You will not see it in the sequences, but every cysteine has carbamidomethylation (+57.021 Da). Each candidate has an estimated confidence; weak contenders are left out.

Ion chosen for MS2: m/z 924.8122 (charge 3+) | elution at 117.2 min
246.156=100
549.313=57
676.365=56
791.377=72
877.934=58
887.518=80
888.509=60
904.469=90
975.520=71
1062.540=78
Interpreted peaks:
- y2 +AR, 246.16
- y6, 676.37
- y7 +D, 791.38
- y8 +L, 904.47
- y9 +A, 975.52
- y10 +S, 1062.54
- b5, 549.31
- b8 +PQI, 887.52
Interpretation: AIVHQPQILVFDDSFSALDLTTDAR
Certainty: 0.90
Also possible: none close
Mods: none
Molecular formula: C124H194N32O40
Calculated mass: 2771.4130 Da
Error: +0.6 ppm
Backbone bonds with an ion: 8 of 24
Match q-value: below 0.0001
Order taken from the database: A1-Q5, P6-I8, L9-F15, L20-D23, A24-R25

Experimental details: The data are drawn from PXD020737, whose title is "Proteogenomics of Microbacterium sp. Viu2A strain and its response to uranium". Species sampled: Microbacterium sp. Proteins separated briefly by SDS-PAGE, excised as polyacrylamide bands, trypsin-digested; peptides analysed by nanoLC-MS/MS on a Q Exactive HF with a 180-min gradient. Sample conditions: strain: Viu2A. The protein sample was treated with trypsin for digestion. Analysis was carried out on Q Exactive HF.